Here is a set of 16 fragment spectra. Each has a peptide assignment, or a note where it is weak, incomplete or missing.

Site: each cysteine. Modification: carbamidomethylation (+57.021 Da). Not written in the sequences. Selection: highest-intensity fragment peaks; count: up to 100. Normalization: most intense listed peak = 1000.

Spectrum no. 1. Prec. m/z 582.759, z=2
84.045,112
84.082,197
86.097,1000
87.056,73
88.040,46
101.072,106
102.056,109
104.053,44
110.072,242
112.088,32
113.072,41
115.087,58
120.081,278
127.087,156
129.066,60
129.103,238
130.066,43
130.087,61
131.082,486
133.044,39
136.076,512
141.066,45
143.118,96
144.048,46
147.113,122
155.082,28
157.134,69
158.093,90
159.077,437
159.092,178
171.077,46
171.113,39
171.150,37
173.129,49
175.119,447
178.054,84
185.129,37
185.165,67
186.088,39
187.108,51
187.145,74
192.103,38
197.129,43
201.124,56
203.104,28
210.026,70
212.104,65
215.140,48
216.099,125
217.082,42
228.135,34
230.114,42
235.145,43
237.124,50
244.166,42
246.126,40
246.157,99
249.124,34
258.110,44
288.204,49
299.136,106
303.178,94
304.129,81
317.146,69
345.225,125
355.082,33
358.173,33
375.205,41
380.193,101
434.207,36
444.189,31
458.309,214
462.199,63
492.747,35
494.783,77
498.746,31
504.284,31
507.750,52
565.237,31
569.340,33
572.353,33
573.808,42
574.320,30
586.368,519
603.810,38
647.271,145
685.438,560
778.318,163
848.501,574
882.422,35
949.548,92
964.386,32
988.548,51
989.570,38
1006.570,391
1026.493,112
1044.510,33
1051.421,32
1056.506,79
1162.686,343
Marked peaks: 175.12 is y1; 303.18 is y2; 647.27 is y5; 778.32 is y6; 964.39 is y7; 1051.42 is y8; 201.12 is b2; 158.09 is y1-NH3; 258.11 is y4-H2O++; 173.13 is a2; 84.05 is Q-NH3 immonium; 86.10 is L/I immonium; 87.06 is N immonium; 88.04 is D immonium; 101.07 is Q immonium; 104.05 is M immonium; 112.09 is R-NH3 immonium; 159.09 is W immonium
Rank 1: LSWMNDDQR
Confidence in the match: 75%
Competing matches: none

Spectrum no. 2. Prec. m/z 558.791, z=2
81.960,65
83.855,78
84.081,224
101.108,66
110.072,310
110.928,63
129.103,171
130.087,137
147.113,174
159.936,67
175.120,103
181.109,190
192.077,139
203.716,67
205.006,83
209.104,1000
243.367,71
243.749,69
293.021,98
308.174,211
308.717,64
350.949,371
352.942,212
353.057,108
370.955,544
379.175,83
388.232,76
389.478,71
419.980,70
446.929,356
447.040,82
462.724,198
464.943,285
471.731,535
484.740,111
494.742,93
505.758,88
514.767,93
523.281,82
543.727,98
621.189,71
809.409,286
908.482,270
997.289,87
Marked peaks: nothing assigned
Rank 1: not identified

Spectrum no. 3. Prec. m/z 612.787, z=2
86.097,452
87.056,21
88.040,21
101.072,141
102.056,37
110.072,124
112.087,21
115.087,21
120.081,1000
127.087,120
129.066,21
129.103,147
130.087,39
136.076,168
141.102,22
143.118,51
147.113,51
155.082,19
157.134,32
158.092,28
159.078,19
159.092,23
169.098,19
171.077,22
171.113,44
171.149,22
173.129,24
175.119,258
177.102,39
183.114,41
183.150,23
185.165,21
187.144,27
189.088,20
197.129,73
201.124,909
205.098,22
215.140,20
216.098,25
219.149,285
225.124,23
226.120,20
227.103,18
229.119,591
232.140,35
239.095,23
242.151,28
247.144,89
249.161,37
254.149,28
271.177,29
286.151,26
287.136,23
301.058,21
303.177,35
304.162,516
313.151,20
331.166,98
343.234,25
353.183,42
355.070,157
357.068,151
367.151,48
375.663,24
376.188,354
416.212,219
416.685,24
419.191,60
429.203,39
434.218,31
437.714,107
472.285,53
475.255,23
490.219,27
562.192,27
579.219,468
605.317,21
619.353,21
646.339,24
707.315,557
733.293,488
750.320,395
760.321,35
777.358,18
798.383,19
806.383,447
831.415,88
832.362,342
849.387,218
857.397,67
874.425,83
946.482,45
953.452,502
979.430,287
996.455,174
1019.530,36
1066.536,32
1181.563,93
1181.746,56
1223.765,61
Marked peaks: nothing assigned
Rank 1: unknown

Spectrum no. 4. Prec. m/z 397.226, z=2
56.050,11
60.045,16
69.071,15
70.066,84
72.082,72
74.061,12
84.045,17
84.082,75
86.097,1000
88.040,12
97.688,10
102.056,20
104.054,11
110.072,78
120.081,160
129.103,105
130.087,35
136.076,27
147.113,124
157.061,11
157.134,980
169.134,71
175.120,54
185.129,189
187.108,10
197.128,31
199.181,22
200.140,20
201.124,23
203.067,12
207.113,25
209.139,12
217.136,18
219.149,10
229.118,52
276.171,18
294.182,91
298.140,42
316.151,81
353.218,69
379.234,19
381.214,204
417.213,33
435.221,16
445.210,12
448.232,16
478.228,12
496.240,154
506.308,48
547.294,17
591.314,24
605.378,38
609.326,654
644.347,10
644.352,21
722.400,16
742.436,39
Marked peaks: 147.11 is y1; 294.18 is y2; 381.21 is y3; 496.24 is y4; 609.33 is y5; 185.13 is b2; 129.10 is y1-H2O; 130.09 is y1-NH3; 276.17 is y2-H2O; 478.23 is y4-H2O; 591.31 is y5-H2O; 157.13 is a2; 201.12 is int(LD-CO); 203.07 is int(DS); 229.12 is int(LD); 298.14 is int(LDS-H2O); 316.15 is int(LDS); 60.05 is S immonium; 84.08 is K-NH3 immonium; 86.10 is L/I immonium; 88.04 is D immonium; 120.08 is F immonium
Rank 1: AILDSFK
Confidence in the match: 95%
Competing matches: none
Elemental formula: C37H60N8O11; Order not shown by the fragments: A1-I2

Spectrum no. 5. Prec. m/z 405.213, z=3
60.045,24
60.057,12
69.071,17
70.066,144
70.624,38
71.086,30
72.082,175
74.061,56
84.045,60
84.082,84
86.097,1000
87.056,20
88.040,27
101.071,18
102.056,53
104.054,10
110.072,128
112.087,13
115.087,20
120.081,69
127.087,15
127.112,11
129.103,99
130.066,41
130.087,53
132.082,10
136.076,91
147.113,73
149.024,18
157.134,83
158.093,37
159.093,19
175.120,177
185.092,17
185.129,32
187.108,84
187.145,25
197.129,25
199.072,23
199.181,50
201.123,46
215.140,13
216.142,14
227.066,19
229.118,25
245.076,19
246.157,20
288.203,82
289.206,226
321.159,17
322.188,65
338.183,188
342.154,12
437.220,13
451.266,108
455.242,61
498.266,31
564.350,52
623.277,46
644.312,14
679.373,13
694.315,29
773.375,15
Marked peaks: nothing assigned
Rank 1: unknown

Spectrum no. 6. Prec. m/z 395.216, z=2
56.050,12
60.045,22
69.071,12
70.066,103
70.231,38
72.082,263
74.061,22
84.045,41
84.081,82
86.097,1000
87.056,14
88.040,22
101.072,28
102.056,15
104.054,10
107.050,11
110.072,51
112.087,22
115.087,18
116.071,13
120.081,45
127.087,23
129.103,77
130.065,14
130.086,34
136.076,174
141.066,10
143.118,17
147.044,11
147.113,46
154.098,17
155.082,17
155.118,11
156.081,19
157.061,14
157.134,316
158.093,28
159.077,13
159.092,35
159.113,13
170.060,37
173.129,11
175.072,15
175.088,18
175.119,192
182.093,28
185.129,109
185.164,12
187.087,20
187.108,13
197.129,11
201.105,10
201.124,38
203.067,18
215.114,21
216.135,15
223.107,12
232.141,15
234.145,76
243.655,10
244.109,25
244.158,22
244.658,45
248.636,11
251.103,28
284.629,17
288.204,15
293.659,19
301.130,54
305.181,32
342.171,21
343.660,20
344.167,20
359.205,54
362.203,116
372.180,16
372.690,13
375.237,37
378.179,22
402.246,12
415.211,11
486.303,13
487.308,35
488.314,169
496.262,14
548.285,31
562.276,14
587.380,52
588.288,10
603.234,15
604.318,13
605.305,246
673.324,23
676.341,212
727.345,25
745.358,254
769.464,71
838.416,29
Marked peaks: 147.11 is y1; 234.15 is y2; 305.18 is y3; 362.20 is y4; 548.29 is y5; 605.31 is y6; 676.34 is y7; 185.13 is b2; 129.10 is y1-H2O; 130.09 is y1-NH3; 216.14 is y2-H2O; 157.13 is a2; 141.07 is int(AS-H2O); 159.08 is int(AS); 244.11 is int(GW); 301.13 is int(GWG); 60.05 is S immonium; 84.08 is K-NH3 immonium; 86.10 is L/I immonium; 159.09 is W immonium
Rank 1: LAGWGASK
Confidence in the match: 98%
Competing matches: none
Elemental formula: C36H56N10O10; Order not shown by the fragments: none

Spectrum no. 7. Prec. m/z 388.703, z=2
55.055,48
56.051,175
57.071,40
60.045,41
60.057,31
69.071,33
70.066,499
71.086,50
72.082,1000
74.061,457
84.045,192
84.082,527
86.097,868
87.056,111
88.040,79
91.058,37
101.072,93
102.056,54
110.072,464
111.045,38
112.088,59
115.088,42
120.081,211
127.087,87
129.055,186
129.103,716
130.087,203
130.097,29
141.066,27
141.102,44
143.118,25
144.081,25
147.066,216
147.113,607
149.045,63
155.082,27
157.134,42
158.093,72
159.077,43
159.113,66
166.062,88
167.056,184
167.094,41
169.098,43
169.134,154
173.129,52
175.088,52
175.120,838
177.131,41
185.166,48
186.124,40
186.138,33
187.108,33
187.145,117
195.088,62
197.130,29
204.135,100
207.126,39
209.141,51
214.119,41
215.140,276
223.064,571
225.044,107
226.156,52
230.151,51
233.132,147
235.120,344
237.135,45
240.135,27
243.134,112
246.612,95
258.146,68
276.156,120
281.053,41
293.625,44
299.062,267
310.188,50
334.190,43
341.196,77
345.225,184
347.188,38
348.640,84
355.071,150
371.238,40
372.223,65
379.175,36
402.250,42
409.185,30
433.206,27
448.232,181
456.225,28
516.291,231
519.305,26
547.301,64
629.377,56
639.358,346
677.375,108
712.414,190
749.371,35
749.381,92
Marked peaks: nothing assigned
Rank 1: not identified

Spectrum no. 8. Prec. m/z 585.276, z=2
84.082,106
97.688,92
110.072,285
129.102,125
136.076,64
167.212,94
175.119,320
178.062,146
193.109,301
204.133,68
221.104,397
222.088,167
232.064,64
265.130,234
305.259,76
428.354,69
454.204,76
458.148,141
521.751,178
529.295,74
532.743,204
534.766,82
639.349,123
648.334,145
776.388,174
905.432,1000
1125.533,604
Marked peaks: 175.12 is y1; 776.39 is y6; 905.43 is y7; 136.08 is Y immonium
Rank 1: TYELEFDPR
Confidence in the match: 45%
Competing matches: none

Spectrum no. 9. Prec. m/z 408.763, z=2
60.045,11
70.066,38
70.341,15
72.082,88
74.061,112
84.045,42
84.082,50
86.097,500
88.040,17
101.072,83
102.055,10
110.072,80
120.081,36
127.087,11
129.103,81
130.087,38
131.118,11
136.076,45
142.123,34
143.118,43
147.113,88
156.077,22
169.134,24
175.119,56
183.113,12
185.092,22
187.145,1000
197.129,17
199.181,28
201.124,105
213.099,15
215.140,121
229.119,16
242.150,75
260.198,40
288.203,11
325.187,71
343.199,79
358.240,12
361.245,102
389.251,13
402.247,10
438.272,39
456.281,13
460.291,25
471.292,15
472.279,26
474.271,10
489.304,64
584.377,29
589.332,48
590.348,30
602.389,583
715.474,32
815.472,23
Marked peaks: 147.11 is y1; 260.20 is y2; 361.25 is y3; 489.30 is y4; 602.39 is y5; 715.47 is y6; 358.24 is y6++; 215.14 is b2; 456.28 is b4; 129.10 is y1-H2O; 130.09 is y1-NH3; 471.29 is y4-H2O; 472.28 is y4-NH3; 584.38 is y5-H2O; 197.13 is b2-H2O; 438.27 is b4-H2O; 74.06 is a1; 187.15 is a2; 242.15 is int(LQ); 325.19 is int(LQT-H2O); 343.20 is int(LQT); 84.05 is Q-NH3 immonium; 84.08 is K-NH3 immonium; 86.10 is L/I immonium; 101.07 is Q immonium
Rank 1: TILQTIK
Confidence in the match: 45%
Competing matches: TILQTLK (45%)
These differ only by I and L, which have the same mass.

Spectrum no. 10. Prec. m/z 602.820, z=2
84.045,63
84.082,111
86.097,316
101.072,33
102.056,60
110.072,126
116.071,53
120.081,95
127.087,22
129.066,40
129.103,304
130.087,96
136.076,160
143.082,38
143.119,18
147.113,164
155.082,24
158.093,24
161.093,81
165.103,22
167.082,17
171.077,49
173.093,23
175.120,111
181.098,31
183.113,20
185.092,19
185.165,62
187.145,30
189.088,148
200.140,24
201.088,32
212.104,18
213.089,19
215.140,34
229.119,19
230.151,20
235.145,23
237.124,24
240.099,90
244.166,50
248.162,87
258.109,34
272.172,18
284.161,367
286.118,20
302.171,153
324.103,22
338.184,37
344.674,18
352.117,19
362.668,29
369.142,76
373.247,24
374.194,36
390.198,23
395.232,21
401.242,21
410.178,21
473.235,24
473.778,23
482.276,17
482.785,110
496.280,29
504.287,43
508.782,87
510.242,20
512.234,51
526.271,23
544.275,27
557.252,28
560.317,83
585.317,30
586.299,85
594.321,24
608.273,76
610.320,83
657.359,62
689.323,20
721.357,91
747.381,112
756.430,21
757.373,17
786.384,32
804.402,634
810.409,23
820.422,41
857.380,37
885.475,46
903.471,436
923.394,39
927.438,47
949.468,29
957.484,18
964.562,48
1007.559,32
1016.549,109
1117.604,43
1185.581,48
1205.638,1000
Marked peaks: nothing assigned
Rank 1: unknown

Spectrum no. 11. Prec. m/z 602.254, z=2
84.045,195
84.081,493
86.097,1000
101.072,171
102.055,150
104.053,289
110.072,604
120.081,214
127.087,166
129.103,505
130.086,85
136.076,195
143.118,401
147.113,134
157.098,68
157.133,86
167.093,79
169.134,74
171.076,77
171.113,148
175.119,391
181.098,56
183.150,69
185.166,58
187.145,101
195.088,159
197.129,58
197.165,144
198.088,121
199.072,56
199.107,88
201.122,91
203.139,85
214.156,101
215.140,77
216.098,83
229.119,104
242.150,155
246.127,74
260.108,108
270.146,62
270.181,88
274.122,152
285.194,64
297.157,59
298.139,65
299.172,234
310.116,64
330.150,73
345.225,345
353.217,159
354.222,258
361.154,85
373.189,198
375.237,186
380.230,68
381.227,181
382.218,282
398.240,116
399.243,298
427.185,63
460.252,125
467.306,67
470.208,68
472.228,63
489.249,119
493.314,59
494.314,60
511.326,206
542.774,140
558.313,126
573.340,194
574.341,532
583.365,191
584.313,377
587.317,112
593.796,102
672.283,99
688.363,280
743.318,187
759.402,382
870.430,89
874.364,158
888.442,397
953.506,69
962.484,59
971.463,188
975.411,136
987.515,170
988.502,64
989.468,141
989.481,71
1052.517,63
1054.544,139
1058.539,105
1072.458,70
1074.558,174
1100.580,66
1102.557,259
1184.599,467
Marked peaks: 147.11 is y1; 470.21 is y3; 672.28 is y5; 743.32 is y6; 874.36 is y7; 975.41 is y8; 1072.46 is y9; 330.15 is b3; 129.10 is y1-H2O; 130.09 is y1-NH3; 84.08 is K-NH3 immonium; 104.05 is M immonium; 136.08 is Y immonium
Rank 1: MPTMAAMCYK
Confidence in the match: 90%
Competing matches: none
Elemental formula: C50H82N12O14S4; Order not shown by the fragments: A6-M7, C8-Y9

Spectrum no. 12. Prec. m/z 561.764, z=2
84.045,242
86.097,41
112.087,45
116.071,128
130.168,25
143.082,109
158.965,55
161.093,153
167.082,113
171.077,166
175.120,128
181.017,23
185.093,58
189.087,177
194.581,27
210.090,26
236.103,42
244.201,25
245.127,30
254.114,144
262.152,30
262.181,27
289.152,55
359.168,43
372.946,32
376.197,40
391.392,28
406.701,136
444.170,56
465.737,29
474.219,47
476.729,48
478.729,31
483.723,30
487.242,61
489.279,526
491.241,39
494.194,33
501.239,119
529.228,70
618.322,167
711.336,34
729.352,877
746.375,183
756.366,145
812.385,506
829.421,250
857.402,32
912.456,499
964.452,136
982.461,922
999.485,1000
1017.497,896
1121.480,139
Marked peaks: nothing assigned
Rank 1: no peptide assigned

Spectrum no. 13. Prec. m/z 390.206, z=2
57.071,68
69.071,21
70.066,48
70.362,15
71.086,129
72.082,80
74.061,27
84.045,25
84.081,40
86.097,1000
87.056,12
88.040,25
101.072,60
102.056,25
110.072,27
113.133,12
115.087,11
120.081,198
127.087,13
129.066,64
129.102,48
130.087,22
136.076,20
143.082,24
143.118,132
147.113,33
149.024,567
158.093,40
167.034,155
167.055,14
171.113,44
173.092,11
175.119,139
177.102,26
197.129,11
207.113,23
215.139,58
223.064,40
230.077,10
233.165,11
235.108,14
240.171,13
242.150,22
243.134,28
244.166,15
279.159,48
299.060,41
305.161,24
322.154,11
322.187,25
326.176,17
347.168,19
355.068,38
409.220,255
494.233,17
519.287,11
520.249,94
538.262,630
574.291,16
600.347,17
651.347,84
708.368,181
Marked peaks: 175.12 is y1; 322.19 is y2; 409.22 is y3; 538.26 is y4; 651.35 is y5; 326.18 is y5++; 708.37 is y6; 129.07 is b2; 242.15 is b3; 158.09 is y1-NH3; 305.16 is y2-NH3; 520.25 is y4-H2O; 101.07 is a2; 143.12 is int(GI-CO); 171.11 is int(GI); 207.11 is int(SF-CO); 215.14 is int(IE-CO); 235.11 is int(SF); 243.13 is int(IE); 84.05 is E-H2O immonium; 86.10 is L/I immonium; 102.06 is E immonium; 120.08 is F immonium
Rank 1: AGIESFR
Confidence in the match: 95%
Competing matches: none
Elemental formula: C34H54N10O11; Order not shown by the fragments: none

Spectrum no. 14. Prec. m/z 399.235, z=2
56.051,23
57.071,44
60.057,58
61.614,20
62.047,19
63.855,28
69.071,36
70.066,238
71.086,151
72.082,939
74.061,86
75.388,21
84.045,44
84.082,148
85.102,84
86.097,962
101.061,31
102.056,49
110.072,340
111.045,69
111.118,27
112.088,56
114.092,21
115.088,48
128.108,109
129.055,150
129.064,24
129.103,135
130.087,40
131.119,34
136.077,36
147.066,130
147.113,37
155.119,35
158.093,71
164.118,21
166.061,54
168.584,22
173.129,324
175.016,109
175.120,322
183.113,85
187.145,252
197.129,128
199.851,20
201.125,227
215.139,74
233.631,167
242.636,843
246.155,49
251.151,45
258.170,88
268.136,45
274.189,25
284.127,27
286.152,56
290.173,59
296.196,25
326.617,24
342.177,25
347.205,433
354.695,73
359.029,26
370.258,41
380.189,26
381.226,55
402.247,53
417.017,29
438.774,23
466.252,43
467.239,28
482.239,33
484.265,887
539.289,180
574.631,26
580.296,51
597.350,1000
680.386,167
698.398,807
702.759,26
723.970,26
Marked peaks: nothing assigned
Rank 1: unknown

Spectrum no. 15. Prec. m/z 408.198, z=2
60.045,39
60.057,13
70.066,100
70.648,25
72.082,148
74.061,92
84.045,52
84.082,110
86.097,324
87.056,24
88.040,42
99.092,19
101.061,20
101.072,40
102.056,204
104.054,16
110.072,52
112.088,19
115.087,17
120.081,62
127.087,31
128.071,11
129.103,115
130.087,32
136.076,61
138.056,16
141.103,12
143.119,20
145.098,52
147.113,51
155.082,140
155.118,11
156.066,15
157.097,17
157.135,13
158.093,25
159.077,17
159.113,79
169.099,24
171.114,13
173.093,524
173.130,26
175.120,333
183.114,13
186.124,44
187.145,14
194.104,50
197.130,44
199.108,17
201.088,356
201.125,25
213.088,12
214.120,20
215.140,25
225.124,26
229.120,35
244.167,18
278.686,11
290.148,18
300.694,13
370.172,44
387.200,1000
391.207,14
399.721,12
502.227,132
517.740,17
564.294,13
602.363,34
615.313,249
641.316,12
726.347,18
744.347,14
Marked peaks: 175.12 is y1; 290.15 is y2; 387.20 is y3; 502.23 is y4; 615.31 is y5; 201.09 is b2; 158.09 is y1-NH3; 370.17 is y3-NH3; 726.35 is y6-H2O; 173.09 is a2; 201.13 is int(LD-CO); 213.09 is int(DP); 229.12 is int(LD); 70.07 is P immonium; 84.05 is E-H2O immonium; 86.10 is L/I immonium; 88.04 is D immonium; 102.06 is E immonium; 112.09 is R-NH3 immonium
Rank 1: AELDPDR
Confidence in the match: 98%
Competing matches: none
Elemental formula: C33H54N10O14; Order not shown by the fragments: A1-E2

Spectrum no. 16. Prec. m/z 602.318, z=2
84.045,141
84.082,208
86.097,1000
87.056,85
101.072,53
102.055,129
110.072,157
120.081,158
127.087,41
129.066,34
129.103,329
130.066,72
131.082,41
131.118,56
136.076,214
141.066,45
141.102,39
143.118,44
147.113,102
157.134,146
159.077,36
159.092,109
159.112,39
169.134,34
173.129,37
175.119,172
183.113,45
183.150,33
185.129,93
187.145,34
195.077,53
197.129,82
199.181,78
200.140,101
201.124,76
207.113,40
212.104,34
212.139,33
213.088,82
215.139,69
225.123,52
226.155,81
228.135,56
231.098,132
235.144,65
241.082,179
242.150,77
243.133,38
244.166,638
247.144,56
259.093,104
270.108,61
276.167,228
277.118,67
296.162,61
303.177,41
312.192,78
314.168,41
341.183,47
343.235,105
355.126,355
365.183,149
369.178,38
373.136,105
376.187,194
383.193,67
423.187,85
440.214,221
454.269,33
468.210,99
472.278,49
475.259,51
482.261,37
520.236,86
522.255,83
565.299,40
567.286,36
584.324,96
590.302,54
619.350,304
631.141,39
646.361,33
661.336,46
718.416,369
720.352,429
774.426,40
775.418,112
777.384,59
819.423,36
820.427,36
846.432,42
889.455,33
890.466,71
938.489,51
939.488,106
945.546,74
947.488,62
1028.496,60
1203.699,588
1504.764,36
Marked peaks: 147.11 is y1; 244.17 is y2; 343.24 is y3; 472.28 is y4; 619.35 is y5; 718.42 is y6; 945.55 is y8; 259.09 is b2; 373.14 is b3; 129.10 is y1-H2O; 226.16 is y2-H2O; 454.27 is y4-H2O; 241.08 is b2-H2O; 355.13 is b3-H2O; 468.21 is b4-H2O; 102.06 is a1; 231.10 is a2; 376.19 is int(VFE); 475.26 is int(VFEV); 84.05 is E-H2O immonium; 84.08 is K-NH3 immonium; 86.10 is L/I immonium; 87.06 is N immonium; 120.08 is F immonium
Rank 1: EENIVFEVPK
Confidence in the match: 99%
Competing matches: none
Elemental formula: C55H86N12O18; Order not shown by the fragments: none

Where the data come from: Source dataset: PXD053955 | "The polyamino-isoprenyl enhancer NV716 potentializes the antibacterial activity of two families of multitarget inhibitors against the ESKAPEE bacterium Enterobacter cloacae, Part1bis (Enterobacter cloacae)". The sample is from Enterobacter cloacae. Proteins were cut into peptides with trypsin. Instrument of acquisition: Q Exactive Plus. Processing: isotope clusters collapsed and converted to charge 1; other peaks left as measured.